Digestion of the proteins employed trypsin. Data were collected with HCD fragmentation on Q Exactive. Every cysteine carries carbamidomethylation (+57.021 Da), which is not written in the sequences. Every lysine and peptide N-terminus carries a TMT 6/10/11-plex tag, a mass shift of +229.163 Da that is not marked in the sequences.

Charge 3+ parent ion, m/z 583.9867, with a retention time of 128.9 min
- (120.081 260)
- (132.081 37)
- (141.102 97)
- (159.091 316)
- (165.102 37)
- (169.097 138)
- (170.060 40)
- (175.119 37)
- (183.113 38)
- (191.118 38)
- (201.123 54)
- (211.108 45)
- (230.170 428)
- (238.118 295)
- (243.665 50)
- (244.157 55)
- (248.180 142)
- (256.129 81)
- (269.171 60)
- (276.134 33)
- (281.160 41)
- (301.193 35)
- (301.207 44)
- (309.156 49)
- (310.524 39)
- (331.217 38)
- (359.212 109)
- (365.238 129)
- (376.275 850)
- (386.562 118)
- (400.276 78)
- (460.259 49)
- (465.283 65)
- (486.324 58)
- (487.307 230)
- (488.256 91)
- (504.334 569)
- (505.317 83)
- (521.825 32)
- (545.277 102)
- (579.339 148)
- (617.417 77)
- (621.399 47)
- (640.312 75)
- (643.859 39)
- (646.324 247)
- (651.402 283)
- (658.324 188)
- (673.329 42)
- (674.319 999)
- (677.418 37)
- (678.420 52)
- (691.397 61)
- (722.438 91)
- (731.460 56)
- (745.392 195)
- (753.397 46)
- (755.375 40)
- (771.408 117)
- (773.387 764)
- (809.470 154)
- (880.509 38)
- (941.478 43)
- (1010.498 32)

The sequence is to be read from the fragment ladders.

The neutral mass of the precursor (m/z 583.9867, 3+) is 1748.938 Da.

From the C-terminus, the y series, with water plus one proton (19.018) as its origin:
y1 376.275: +357.257 = K(+229.16)
y2 504.334: +128.059 = Q
y3 651.402: +147.068 = F
y4 722.438: +71.036 = A
y5 809.470: +87.032 = S
y6 880.509: +71.039 = A
Mass difference, last y ion to MH+: 869.44 = unidentified residues

b series, reading in from the N-terminus, initial value a proton (1.007):
b1 359.212: +358.205 = E with the terminal +229.16
b2 488.256: +129.044 = E
b3 545.277: +57.021 = G
b4 674.319: +129.042 = E
b5 773.387: +99.068 = V
b7 941.478: +168.091 = a gap that could be A + P

Joining the ladders at b 773.387 and y 880.509: 97.06 = P

EEGEVPASAFQK matches; calculated mass 1748.935 Da.

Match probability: 99%
Marked peaks: 120.08 -> imm F; 141.10 -> int. PA-CO; 169.10 -> int. PA; 230.17 -> cleaved tag; 238.12 -> int. PAS-H2O; 244.16 -> y2-NH3++; 256.13 -> int. PAS; 276.13 -> int. FQ; 331.22 -> a1; 359.21 -> b1; 376.28 -> y1; 460.26 -> a2; 486.32 -> y2-H2O; 487.31 -> y2-NH3; 488.26 -> b2; 504.33 -> y2; 545.28 -> b3; 646.32 -> a4; 651.40 -> y3; 674.32 -> b4; 722.44 -> y4; 745.39 -> a5; 755.38 -> b5-H2O; 773.39 -> b5; 809.47 -> y5; 880.51 -> y6; 941.48 -> b7; 1010.50 -> b8-H2O